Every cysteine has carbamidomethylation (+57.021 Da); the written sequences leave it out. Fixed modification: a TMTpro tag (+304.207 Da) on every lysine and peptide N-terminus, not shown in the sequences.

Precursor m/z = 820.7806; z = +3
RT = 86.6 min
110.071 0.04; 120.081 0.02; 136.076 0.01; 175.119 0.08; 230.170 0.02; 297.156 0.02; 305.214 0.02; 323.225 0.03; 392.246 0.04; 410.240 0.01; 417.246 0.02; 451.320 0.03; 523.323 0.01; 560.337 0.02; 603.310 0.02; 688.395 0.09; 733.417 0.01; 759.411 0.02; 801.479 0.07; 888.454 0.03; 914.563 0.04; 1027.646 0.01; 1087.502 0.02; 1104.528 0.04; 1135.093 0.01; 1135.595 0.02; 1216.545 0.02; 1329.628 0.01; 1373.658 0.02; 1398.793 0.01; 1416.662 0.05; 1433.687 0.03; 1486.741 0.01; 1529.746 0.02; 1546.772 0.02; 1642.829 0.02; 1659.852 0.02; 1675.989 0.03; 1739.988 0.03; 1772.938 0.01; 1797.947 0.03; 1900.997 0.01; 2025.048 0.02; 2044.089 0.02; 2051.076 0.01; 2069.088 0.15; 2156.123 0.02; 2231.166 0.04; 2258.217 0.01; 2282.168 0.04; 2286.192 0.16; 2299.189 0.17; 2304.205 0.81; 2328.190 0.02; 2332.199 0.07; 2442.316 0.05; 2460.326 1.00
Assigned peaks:
- 175.119: y1 +R
- 417.246: y3 +LE
- 603.310: y5 +GE
- 759.411: y6 +R
- 888.454: y7 +E
- 1104.528: y9 +SE
- 1433.687: y12 +SLE
- 1546.772: y13 +I
- 1659.852: y14 +L
- 1772.938: y15 +I
- 1900.997: y16 +Q
- 2069.088: y18 +PA
- 392.246: b1 +S
- 560.337: b3 +PA
- 688.395: b4 +Q
- 801.479: b5 +I
- 914.563: b6 +L
- 1027.646: b7 +I
- 2044.089: b16
- 1087.502: y9-17
- 1216.545: y10-17
- 1329.628: y11-17
- 1416.662: y12-17
- 1529.746: y13-17
- 1642.829: y14-17
- 2051.076: y18-18
- 1135.093: b18-17^2
- 2460.326: precursor
- 297.156: int(PAQ)
- 410.240: int(PAQI)
- 523.323: int(PAQIL)
- 305.214: cleaved tag
- 1135.595: b18-17^2 M+1
Peptide matches: {"SPAQILISLESEERGELER": "confident"}
Chemical formula: C99[13C]7H179N27[15N]2O37
Calculated monoisotopic mass: 2459.3192 Da
Precursor mass error: +0.3 ppm
Protein's organism: Rattus norvegicus
Residues the ladder does not order: P2-A3, S8-E10, S11-E12, G15-E16, L17-E18

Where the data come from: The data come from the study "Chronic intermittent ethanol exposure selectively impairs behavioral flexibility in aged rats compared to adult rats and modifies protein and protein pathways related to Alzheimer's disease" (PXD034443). The sample material stems from Rattus norvegicus. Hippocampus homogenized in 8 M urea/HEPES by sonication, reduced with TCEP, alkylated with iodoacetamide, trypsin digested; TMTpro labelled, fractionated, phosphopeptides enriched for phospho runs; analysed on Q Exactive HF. The sample: material: hippocampus; time: young adult (8 weeks old at start); tmt mix: ethanol gavage and water gavage rats; fraction: 22. The peptides come from proteins digested with trypsin. Source instrument: Q Exactive HF.